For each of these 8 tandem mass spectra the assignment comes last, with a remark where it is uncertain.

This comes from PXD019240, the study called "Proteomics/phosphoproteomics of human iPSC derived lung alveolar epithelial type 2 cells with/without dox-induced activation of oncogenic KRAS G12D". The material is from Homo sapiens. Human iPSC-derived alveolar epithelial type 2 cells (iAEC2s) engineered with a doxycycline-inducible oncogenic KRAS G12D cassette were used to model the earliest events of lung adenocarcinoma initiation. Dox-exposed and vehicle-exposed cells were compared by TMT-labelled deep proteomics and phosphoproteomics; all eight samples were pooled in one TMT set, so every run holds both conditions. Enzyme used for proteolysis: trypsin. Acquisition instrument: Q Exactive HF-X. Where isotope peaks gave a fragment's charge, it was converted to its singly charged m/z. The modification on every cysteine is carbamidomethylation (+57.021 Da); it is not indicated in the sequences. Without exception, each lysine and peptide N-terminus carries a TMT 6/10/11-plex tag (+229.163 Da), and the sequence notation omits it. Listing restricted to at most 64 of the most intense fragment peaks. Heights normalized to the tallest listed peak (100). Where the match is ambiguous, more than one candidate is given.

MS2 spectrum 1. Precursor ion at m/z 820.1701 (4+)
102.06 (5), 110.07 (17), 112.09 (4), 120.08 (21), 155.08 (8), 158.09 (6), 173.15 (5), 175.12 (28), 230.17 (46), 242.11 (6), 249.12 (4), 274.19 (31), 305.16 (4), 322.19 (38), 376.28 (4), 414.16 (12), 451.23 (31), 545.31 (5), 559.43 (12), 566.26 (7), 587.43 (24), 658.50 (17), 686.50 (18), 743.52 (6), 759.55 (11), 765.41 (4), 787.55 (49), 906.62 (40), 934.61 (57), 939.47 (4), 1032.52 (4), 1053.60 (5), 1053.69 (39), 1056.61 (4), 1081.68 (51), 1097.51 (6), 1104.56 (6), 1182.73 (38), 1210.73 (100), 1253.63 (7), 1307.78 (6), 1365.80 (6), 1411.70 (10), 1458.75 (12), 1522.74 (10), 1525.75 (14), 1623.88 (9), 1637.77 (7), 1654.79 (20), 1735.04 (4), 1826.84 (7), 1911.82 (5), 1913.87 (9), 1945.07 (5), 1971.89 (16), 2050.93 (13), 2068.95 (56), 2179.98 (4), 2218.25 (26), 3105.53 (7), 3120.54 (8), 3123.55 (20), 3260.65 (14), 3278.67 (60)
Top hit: KVTFFEPGSGDENGTSNKEDEFR (99%)
Molecular formula: C135[13C]12H224N33[15N]3O48 | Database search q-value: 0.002 | Protein's organism: Homo sapiens | Observed mass: 3276.651 Da
Fragment assignments: 175.12 y1; 322.19 y2; 451.23 y3; 566.26 y4; 1253.63 y8; 1411.70 y10; 1525.75 y11; 1654.79 y12; 1826.84 y14; 1913.87 y15; 587.43 b1; 686.50 b2; 787.55 b3; 934.61 b4; 1081.68 b5; 1210.73 b6; 1307.78 b7; 1623.88 b11; 158.09 y1-17; 305.16 y2-17; 1637.77 y12-17; 2050.93 y17-17; 2179.98 y18-17; 1104.56 b17-18^2; 559.43 a1; 658.50 a2; 759.55 a3; 906.62 a4; 1053.69 a5; 1182.73 a6; 155.08 int. PG; 242.11 int. PGS; 249.12 int. TF; 414.16 int. PGSGD; 102.06 imm E; 112.09 imm R-17; 120.08 imm F; 230.17 cleaved tag

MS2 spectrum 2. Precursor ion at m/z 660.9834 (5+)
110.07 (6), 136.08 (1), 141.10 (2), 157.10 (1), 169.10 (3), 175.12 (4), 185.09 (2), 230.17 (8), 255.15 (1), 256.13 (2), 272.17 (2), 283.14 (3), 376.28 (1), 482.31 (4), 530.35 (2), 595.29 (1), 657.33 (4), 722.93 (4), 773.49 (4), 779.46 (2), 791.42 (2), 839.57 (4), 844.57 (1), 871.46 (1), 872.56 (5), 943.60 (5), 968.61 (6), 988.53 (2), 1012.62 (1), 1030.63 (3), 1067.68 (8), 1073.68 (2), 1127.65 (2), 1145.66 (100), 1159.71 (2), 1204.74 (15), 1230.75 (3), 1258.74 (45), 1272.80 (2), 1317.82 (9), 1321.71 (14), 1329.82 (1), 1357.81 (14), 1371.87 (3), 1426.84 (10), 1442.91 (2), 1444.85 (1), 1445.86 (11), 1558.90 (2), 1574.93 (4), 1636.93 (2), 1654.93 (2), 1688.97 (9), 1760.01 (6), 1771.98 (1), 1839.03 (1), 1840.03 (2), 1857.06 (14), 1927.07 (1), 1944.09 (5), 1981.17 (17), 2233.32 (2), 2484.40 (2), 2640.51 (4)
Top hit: KGEVASDLVSPANQELHVEKPLPR (99%)
Molecular formula: C138[13C]12H249N36[15N]3O43 | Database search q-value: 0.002 | Protein's organism: Homo sapiens | Observed mass: 3299.881 Da
Fragment assignments: 175.12 y1; 272.17 y2; 482.31 y4; 839.57 y5; 968.61 y6; 1067.68 y7; 1204.74 y8; 1317.82 y9; 1574.93 y11; 1688.97 y12; 1760.01 y13; 1857.06 y14; 1944.09 y15; 773.49 b3; 872.56 b4; 943.60 b5; 1030.63 b6; 1145.66 b7; 1258.74 b8; 1357.81 b9; 1444.85 b10; 722.93 b10^2; 255.15 y2-17; 779.46 y11-17^2; 1840.03 y14-17; 1927.07 y15-17; 1012.62 b6-18; 1127.65 b7-18; 1426.84 b10-18; 844.57 a4; 1230.75 a8; 1329.82 a9; 141.10 int. PA-28; 157.10 int. SP-28; 169.10 int. PA; 185.09 int. SP; 256.13 int. SPA; 283.14 int. PAN; 110.07 imm H; 230.17 cleaved tag

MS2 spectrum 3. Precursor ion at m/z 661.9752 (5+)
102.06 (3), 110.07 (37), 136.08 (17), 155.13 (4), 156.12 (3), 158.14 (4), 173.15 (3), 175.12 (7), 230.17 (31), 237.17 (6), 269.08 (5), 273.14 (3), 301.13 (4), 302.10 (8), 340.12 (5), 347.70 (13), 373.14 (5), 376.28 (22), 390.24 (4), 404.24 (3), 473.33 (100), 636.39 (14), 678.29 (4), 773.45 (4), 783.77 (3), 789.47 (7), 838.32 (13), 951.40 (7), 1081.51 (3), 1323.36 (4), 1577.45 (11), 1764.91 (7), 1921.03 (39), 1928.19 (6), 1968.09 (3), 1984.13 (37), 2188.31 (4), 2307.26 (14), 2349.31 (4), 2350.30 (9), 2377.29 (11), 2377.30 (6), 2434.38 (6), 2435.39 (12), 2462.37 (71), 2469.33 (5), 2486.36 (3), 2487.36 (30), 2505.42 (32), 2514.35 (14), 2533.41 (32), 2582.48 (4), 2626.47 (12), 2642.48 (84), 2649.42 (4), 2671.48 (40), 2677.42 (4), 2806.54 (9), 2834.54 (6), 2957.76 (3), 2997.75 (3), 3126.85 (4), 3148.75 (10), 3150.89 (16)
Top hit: NYKGYEKKPYCNAHYPK (90%)
Molecular formula: C139[13C]20H242N31[15N]5O37S | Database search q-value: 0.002 | Observed mass: 3304.840 Da
Fragment assignments: 376.28 y1; 473.33 y2; 237.17 y2^2; 636.39 y3; 773.45 y4; 1928.19 b8; 2188.31 b10; 2462.37 b12; 2533.41 b13; 2434.38 a12; 2505.42 a13; 102.06 imm E; 110.07 imm H; 136.08 imm Y; 230.17 cleaved tag; 2435.39 a12 13C

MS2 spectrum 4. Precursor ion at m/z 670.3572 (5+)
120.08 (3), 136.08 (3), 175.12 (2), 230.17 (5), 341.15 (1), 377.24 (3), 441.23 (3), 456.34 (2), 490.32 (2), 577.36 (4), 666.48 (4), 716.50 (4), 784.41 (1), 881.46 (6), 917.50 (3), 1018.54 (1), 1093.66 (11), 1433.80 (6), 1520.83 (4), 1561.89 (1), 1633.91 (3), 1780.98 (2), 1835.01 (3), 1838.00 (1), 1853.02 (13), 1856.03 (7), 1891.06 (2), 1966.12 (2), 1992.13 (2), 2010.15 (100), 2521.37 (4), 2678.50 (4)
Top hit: EYFGGFGEVESIELPMDNKTNKR (60%)
Observed mass: 3346.750 Da
Fragment assignments: 175.12 y1; 1561.89 y9; 120.08 imm F; 136.08 imm Y; 230.17 cleaved tag

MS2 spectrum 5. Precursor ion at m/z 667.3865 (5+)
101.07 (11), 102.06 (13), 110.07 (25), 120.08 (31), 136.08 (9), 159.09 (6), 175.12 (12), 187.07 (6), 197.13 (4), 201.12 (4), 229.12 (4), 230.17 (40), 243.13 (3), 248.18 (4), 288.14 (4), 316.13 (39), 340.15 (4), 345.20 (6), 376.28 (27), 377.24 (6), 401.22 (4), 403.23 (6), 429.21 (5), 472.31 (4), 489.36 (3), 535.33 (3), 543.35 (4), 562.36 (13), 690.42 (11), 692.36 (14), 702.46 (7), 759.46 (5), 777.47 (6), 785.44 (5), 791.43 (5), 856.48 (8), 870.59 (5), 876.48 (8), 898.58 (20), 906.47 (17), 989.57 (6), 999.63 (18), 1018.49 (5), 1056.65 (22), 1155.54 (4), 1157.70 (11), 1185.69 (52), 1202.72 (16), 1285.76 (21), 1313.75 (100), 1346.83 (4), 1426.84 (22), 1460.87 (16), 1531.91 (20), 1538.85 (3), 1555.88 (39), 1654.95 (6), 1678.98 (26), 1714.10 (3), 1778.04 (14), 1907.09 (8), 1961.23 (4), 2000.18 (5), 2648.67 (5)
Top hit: DKPVTGEQIEVFANKLGEQWK (99%)
Molecular formula: C141[13C]16H250N32[15N]4O42 | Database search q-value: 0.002 | Protein's organism: Homo sapiens | Observed mass: 3331.896 Da
Fragment assignments: 376.28 y1; 562.36 y2; 690.42 y3; 876.48 y5; 989.57 y6; 1346.83 y7; 1460.87 y8; 1531.91 y9; 1678.98 y10; 1778.04 y11; 1907.09 y12; 345.20 b1; 702.46 b2; 898.58 b4; 999.63 b5; 1056.65 b6; 1185.69 b7; 1313.75 b8; 1426.84 b9; 1555.88 b10; 1654.95 b11; 1538.85 b10-17; 870.59 a4; 1157.70 a7; 1285.76 a8; 187.07 int. GE; 197.13 int. PV; 201.12 int. VT; 229.12 int. EV; 243.13 int. IE; 472.31 int. NK; 543.35 int. ANK; 101.07 imm Q; 102.06 imm E; 120.08 imm F; 159.09 imm W; 230.17 cleaved tag

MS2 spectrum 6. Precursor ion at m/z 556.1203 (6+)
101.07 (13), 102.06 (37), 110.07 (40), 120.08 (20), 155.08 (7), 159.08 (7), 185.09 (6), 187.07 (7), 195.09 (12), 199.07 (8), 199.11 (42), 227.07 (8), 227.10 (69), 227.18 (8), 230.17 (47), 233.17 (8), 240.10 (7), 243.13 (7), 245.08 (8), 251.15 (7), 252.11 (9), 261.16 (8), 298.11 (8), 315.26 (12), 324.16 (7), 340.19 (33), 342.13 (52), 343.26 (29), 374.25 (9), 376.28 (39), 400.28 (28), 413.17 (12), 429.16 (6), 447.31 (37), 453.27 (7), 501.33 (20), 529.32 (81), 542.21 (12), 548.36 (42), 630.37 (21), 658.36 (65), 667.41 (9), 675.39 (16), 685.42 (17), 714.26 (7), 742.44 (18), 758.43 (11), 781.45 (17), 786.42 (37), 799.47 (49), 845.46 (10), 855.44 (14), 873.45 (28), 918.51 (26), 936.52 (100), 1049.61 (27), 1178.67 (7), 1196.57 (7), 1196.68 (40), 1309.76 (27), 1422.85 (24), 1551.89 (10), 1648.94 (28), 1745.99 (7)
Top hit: IGEEQSPEDAEDGPPELLFIHGGHTAK (99%)
Molecular formula: C141[13C]8H229N35[15N]2O49 | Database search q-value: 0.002 | Protein's organism: Homo sapiens | Observed mass: 3330.678 Da
Fragment assignments: 376.28 y1; 447.31 y2; 548.36 y3; 685.42 y4; 742.44 y5; 799.47 y6; 936.52 y7; 1049.61 y8; 1196.68 y9; 1309.76 y10; 1422.85 y11; 1551.89 y12; 1648.94 y13; 1745.99 y14; 343.26 b1; 400.28 b2; 529.32 b3; 658.36 b4; 786.42 b5; 873.45 b6; 667.41 y4-18; 781.45 y6-18; 918.51 y7-18; 1178.67 y9-18; 855.44 b6-18; 1196.57 b9-18; 315.26 a1; 501.33 a3; 630.37 a4; 758.43 a5; 845.46 a6; 155.08 int. GP; 159.08 int. GE-28; 185.09 int. SP; 187.07 int. GE; 195.09 int. HG; 199.11 int. PE-28; 227.07 int. ED-18; 227.10 int. PE; 227.18 int. LL; 233.17 int. LF-28; 243.13 int. EL; 245.08 int. ED; 251.15 int. IH; 252.11 int. HGG; 261.16 int. LF; 324.16 int. PPE; 340.19 int. PEL; 342.13 int. PED; 374.25 int. LLF; 413.17 int. PEDA; 429.16 int. SPED; 453.27 int. PELL; 542.21 int. PEDAE; 101.07 imm Q; 102.06 imm E; 110.07 imm H; 120.08 imm F; 230.17 cleaved tag

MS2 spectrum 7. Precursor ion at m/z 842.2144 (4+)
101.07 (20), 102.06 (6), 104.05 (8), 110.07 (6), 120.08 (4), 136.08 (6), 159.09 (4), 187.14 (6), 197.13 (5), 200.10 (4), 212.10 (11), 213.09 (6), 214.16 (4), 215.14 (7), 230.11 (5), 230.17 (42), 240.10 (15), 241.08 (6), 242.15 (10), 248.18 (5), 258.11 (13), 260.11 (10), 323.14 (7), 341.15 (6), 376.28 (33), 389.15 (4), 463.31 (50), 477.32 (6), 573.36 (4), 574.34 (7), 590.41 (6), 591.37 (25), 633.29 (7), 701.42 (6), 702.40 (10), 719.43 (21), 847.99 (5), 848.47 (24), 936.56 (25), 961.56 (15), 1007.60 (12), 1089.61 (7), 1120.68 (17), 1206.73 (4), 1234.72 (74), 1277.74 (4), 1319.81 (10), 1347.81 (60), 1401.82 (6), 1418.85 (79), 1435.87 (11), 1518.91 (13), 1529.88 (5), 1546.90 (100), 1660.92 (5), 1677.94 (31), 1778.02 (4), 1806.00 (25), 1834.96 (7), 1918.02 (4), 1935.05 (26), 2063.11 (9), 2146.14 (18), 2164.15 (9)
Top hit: YAKDALNLAQMQEQTLQLEQQSK (99%)
Molecular formula: C138[13C]12H248N35[15N]3O46S | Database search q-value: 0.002 | Protein's organism: Homo sapiens | Observed mass: 3364.828 Da
Fragment assignments: 376.28 y1; 463.31 y2; 591.37 y3; 719.43 y4; 848.47 y5; 961.56 y6; 1089.61 y7; 936.56 b4; 1007.60 b5; 1120.68 b6; 1234.72 b7; 1347.81 b8; 1418.85 b9; 1546.90 b10; 1677.94 b11; 1806.00 b12; 1935.05 b13; 2063.11 b14; 2164.15 b15; 573.36 y3-18; 574.34 y3-17; 701.42 y4-18; 702.40 y4-17; 1401.82 b9-17; 1529.88 b10-17; 1660.92 b11-17; 1918.02 b13-17; 2146.14 b15-18; 1206.73 a7; 1319.81 a8; 1518.91 a10; 1778.02 a12; 187.14 int. TL-28; 197.13 int. TL-18; 200.10 int. AQ; 212.10 int. QT-18; 214.16 int. LQ-28; 215.14 int. TL; 230.11 int. QT; 240.10 int. QE-18; 242.15 int. LQ; 258.11 int. QE; 260.11 int. QM; 389.15 int. MQE; 101.07 imm Q; 102.06 imm E; 104.05 imm M; 136.08 imm Y; 230.17 cleaved tag

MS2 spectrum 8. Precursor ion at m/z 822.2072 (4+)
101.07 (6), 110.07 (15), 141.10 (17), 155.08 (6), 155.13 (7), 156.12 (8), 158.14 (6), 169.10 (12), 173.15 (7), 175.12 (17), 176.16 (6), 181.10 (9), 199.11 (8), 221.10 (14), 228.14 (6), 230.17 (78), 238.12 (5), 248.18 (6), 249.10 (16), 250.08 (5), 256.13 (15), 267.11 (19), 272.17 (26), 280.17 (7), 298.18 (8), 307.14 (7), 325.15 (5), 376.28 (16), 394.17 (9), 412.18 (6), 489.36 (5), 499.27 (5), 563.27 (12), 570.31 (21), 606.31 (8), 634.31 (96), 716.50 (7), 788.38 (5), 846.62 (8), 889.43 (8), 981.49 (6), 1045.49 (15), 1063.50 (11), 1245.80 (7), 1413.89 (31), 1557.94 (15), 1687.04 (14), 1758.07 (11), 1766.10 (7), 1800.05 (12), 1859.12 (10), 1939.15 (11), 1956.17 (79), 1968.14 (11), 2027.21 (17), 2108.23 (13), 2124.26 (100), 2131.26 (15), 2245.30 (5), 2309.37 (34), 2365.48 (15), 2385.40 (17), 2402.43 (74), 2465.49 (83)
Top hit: DM[Oxidation]AAPGTSSVPAPTAGNAEKLEIAKR (99%)
Molecular formula: C133[13C]12H244N35[15N]3O45S | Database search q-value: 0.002 | Protein's organism: Homo sapiens | Observed mass: 3284.800 Da
Fragment assignments: 175.12 y1; 716.50 y4; 1687.04 y11; 1758.07 y12; 1859.12 y13; 1956.17 y14; 2027.21 y15; 2124.26 y16; 563.27 b3; 634.31 b4; 788.38 b6; 889.43 b7; 1063.50 b9; 1939.15 y14-17; 499.27 b3-64; 570.31 b4-64; 1045.49 b9-18; 606.31 a4; 238.12 int. PGT-18; 256.13 int. PGT; 230.17 cleaved tag